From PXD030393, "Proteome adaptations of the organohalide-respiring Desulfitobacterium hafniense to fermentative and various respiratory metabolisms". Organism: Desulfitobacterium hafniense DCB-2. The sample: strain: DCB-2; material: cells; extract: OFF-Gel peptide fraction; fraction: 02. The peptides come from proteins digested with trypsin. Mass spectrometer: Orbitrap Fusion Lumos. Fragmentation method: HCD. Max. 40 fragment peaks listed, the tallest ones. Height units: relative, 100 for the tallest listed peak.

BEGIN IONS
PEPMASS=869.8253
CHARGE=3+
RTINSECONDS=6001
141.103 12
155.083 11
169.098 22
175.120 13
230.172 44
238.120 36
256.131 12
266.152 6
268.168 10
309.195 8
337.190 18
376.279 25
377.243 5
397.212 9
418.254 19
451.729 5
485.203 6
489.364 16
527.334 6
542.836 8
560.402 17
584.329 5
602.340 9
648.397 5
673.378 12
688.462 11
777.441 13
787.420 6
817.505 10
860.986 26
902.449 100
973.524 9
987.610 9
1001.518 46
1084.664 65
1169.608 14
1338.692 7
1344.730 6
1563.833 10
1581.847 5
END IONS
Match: [TMT6plex]-STPSANDVPAPASVPGLEQALK[TMT6plex]
Match confidence: firm, 99%
Not ruled out: none close
Molecular formula: C109[13C]8H193N27[15N]2O37 | Calculated monoisotopic mass: 2606.4321 Da | Bonds covered: 14 of 21 | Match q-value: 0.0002 | Protein match: Prokaryotic membrane lipoprotein lipid attachment site profile (Dhaf_3331, B8G2J9) | Position in protein: 25-46 | Organism: Desulfitobacterium hafniense | Precursor neutral mass: 2606.454 Da | Order not shown by the fragments: S1-T2, P3-S4, P9-A10, P11-V14, G16-L17
Annotated peaks:
- b7, 902.45
- y8, 1084.66
- b8, 1001.52
- whole tag, 230.17
- PSA-H2O internal, 238.12
- y1, 376.28
- PA internal, 169.10
- b2, 418.25
- PAPA internal, 337.19
- y3, 560.40
- y2, 489.36
- b10, 1169.61
- PA-CO internal, 141.10
- b5, 673.38
- PSA internal, 256.13
- y4, 688.46
- PG internal, 155.08
- y5, 817.51
- VPA internal, 268.17
- b4, 602.34
- PGLE internal, 397.21
- y7, 987.61
- a8, 973.52
- y8²⁺, 542.84
- PSAND internal, 485.20
- PAP internal, 266.15
- b6, 787.42
- b4-H2O, 584.33